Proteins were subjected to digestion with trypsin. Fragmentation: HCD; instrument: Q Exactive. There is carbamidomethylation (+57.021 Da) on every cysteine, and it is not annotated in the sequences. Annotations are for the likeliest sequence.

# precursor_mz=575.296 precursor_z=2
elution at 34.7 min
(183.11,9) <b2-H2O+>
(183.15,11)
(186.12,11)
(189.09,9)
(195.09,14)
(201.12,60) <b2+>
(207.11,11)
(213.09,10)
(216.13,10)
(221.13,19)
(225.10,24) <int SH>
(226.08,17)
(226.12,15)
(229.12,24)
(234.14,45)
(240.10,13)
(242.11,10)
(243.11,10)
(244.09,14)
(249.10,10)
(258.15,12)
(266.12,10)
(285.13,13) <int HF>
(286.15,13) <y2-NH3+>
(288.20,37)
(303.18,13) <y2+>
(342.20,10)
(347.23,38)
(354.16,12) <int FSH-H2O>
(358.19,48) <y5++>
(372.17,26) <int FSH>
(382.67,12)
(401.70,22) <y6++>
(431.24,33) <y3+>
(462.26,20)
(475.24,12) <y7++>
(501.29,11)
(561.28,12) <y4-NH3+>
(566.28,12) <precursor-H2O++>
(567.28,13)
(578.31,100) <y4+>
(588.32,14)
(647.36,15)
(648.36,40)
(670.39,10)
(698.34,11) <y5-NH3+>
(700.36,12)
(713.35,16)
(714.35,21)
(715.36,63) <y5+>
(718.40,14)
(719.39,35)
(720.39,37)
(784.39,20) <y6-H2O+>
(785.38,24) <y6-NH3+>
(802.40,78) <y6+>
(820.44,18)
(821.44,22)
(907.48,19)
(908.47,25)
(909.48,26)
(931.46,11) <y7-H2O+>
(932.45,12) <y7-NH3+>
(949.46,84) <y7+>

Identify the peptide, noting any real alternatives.
SIFSHFQQR
Estimated confidence: 99%
Runners-up: none found

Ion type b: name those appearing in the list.
b2.

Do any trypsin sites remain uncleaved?
There are none.

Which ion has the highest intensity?
The identity of the m/z 578.31 peak is y4+: the last 4 residues (FQQR), charge 1+.